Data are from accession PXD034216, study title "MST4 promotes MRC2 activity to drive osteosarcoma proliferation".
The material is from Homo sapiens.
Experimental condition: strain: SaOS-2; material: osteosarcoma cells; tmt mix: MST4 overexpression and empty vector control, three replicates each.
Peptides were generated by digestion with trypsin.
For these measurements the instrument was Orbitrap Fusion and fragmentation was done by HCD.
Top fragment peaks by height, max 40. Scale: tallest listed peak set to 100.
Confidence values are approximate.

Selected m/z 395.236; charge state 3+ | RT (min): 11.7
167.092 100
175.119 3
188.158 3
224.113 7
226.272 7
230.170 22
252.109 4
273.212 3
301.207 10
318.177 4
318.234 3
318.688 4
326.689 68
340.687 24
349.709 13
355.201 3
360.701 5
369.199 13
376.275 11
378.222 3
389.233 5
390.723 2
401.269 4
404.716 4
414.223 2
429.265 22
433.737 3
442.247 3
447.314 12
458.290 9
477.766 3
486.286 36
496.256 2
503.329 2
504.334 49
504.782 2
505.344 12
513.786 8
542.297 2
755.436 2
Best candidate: (+229.16)-AQGH(+57.02)GAK(+229.16) (0.90)
Modified residues: a TMT 6/10/11-plex tag on the N-terminus, carbamidomethylation on H4 and a TMT 6/10/11-plex tag on K7 | Molecular formula: C45[13C]8H88N14[15N]2O14 | Calculated monoisotopic mass: 1182.6875 Da | Bond coverage: 6 of 6 | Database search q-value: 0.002 | From protein: Very-long-chain (3R)-3-hydroxyacyl-CoA dehydratase 3 (HACD3, Q9P035) | Protein's organism: Homo sapiens | Neutral mass: 1182.686 Da | Order not fixed by the main ion series: none
Peak assignments: 224.113 = int. GH(+57.02)-CO | 230.170 = tag ion | 252.109 = int. GH(+57.02) | 273.212 = a(1) | 301.207 = b(1) | 340.687 = b(4)^2 | 349.709 = y(4)^2 | 369.199 = b(5)^2 | 376.275 = y(1) | 378.222 = y(5)^2 | 389.233 = prec-H2O^3 | 401.269 = a(2) | 404.716 = b(6)^2 | 429.265 = b(2) | 433.737 = y(6)-NH3^2 | 442.247 = y(6)^2 | 447.314 = y(2) | 458.290 = a(3) | 486.286 = b(3) | 504.334 = y(3) | 755.436 = y(5)